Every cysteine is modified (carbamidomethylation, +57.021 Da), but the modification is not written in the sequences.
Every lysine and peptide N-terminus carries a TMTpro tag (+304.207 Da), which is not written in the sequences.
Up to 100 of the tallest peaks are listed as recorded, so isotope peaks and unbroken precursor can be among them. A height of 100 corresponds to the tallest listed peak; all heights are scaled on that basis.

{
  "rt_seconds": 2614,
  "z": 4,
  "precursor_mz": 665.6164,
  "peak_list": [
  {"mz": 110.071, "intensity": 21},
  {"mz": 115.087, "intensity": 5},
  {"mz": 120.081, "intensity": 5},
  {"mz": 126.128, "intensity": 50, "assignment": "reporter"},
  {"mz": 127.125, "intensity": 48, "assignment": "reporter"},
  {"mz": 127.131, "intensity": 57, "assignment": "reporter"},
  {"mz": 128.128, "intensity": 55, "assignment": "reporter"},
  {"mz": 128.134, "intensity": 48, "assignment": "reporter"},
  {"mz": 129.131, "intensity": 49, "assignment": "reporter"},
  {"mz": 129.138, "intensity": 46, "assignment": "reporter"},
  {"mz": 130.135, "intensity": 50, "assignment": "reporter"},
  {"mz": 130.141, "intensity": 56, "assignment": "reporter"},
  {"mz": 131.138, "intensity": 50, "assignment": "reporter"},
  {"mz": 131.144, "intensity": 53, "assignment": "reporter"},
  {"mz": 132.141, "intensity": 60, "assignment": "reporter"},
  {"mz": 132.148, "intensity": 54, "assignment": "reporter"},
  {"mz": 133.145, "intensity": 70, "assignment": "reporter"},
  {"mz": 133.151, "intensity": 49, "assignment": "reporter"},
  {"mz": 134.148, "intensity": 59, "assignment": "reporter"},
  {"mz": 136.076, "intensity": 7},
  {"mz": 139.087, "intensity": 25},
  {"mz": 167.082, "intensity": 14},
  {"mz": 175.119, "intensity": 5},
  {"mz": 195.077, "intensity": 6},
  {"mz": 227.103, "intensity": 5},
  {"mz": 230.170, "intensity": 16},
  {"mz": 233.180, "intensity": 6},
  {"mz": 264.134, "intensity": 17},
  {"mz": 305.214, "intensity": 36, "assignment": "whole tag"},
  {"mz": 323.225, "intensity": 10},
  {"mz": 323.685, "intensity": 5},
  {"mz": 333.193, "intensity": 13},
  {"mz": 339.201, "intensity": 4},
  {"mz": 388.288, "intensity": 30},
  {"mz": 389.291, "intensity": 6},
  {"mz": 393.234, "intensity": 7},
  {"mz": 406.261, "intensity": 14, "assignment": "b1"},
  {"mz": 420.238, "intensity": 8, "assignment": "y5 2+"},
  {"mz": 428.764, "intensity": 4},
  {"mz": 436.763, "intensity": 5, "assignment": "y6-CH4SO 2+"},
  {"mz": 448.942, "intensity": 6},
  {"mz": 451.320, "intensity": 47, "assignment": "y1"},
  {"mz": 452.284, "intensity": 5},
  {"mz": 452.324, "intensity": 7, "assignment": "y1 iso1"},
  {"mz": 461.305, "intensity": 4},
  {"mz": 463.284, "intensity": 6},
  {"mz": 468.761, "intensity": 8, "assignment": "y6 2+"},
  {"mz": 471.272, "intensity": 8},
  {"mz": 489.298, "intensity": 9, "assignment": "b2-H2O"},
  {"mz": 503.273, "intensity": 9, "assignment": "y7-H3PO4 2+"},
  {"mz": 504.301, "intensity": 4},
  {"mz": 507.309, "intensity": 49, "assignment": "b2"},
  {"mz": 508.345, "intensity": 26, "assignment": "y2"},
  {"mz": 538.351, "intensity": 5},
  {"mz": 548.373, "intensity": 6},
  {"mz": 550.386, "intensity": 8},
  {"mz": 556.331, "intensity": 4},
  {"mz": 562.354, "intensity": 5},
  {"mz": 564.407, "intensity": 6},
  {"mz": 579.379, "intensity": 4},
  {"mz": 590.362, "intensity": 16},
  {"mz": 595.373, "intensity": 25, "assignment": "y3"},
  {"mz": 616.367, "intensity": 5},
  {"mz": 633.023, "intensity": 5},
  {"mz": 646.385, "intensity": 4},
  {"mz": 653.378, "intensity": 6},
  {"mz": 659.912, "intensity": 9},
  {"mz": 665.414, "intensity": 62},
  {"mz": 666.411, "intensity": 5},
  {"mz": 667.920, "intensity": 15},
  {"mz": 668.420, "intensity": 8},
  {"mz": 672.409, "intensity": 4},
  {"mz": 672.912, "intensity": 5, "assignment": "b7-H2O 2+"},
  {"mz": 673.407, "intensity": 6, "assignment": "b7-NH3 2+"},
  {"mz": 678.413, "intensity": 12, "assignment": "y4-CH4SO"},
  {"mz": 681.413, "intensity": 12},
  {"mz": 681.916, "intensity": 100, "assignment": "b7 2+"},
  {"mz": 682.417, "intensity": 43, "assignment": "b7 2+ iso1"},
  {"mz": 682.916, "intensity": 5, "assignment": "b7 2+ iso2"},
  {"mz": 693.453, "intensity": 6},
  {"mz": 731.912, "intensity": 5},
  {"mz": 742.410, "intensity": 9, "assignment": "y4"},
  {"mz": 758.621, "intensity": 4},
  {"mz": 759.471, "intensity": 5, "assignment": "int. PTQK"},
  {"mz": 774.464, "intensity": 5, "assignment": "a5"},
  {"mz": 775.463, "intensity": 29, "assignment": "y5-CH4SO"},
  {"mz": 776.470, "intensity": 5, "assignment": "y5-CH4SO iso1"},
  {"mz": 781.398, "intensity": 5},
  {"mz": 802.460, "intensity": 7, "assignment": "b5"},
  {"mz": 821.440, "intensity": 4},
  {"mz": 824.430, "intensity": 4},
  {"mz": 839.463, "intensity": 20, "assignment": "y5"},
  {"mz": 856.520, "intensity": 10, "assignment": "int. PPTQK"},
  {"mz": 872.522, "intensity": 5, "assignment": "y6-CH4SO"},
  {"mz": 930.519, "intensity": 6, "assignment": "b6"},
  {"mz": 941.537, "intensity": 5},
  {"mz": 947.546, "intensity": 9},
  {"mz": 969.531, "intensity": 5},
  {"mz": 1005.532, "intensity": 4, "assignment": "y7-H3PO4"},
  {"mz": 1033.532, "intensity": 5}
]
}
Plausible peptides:
* TTPPTQKPPS(ph)PPM(ox)SGK 99%
Calculated mass: 2658.4274 Da | Matched intensity: 74% | Cleavages seen: 11 of 15 | Protein's organism: Homo sapiens

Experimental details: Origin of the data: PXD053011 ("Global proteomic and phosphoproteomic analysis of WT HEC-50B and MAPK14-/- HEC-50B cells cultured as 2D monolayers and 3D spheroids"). The sample was taken from Homo sapiens. The sample: strain: HEC-50B; material: cells; time: 12 days culture; extract: phosphopeptides (Fe-NTA enrichment); mixed conditions: wild type and MAPK14 knockout, 2D monolayer and 3D spheroid; fraction: 2. Protease used: trypsin. Instrument = Orbitrap Exploris 480; fragmentation = HCD.